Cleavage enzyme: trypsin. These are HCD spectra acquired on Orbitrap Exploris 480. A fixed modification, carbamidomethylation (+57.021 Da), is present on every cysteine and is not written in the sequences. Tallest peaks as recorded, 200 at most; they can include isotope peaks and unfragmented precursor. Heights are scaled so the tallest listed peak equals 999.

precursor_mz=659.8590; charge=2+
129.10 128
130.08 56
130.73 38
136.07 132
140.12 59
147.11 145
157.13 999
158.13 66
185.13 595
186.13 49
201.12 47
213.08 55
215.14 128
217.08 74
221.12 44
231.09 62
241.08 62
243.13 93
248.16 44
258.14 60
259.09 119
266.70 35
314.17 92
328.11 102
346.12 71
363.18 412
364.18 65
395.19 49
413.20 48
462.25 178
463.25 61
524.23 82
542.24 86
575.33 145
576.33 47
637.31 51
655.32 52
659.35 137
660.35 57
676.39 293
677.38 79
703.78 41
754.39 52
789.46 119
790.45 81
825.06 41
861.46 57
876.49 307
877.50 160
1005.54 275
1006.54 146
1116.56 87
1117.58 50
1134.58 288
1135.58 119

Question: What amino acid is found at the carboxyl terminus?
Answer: It is lysine (K).

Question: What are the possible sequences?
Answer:
- ALEESLTLVSEK (confidence 0.99)

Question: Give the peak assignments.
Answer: y1-H2O 129.10, y1-NH3 130.08, y1 147.11, a2 157.13, a2 13C 158.13, b2 185.13, b2 13C 186.13, int(SL) 201.12, int(LT) 215.14, int(ES) 217.08, int(EE-CO) 231.09, int(EE-H2O) 241.08, int(LE) 243.13, y2-H2O 258.14, int(EE) 259.09, b3 314.17, int(EES-H2O) 328.11, int(EES) 346.12, y3 363.18, y3 13C 364.18, y4 462.25, y4 13C 463.25, y5 575.33, y6 676.39, y7 789.46, y8 876.49, y8 13C 877.50, y9 1005.54, y9 13C 1006.54, y10-H2O 1116.56, y10-H2O 13C 1117.58, y10 1134.58, y10 13C 1135.58

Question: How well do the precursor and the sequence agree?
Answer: Calculated m/z: 659.8587; error: +0.5 ppm.

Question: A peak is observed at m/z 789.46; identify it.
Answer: At m/z 789.46: y7, corresponding to the last 7 residues (LTLVSEK), charge 1+.

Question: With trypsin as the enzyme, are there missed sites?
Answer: No.

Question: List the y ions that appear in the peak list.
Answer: y1, y3, y4, y5, y6, y7, y8, y9 and y10.